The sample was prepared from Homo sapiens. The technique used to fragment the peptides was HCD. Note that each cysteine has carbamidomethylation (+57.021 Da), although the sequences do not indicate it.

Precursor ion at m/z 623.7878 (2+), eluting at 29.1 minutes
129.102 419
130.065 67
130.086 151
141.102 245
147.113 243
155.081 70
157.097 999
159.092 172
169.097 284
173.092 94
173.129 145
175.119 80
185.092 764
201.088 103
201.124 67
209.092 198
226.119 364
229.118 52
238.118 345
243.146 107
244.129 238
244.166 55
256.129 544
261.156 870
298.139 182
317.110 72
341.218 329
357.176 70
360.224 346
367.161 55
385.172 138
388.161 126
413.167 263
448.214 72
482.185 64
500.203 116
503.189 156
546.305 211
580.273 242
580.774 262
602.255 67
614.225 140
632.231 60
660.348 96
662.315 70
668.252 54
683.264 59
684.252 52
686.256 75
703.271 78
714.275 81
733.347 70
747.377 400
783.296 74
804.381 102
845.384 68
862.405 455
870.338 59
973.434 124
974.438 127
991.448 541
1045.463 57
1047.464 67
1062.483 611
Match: SPAEDSNWVNK (very strong, 99%)
Mods: none | Molecular formula: C53H79N15O20 | Source protein: Omega-hydroxyceramide transacylase (PNPLA1, Q8N8W4) | Location: 492-502 | Order not fixed by the main ion series: none
Peak labels: y1 at 147.113; y2 at 261.156; y3 at 360.224; y4 at 546.305; y5 at 660.348; y6 at 747.377; y7 at 862.405; y8 at 991.448; y9 at 1062.483; y10 2+ at 580.273; b2 at 185.092; b3 at 256.129; b4 at 385.172; b5 at 500.203; y1-H2O at 129.102; y1-NH3 at 130.086; y2-H2O at 243.146; y2-NH3 at 244.129; y7-NH3 at 845.384; y8-H2O at 973.434; y9-NH3 at 1045.463; b3-H2O at 238.118; b4-H2O at 367.161; b5-H2O at 482.185; b7-H2O at 683.264; b7-NH3 at 684.252; a2 at 157.097; a4 at 357.176; internal-PA-CO at 141.102; internal-PA at 169.097; internal-AE-CO at 173.092; internal-AE at 201.088; internal-PAE at 298.139; internal-DSN at 317.110; internal-SNW at 388.161; internal-PAED at 413.167; internal-DSNW at 503.189; imm(W) at 159.092; y10 2+ M+1 at 580.774; y8-H2O M+1 at 974.438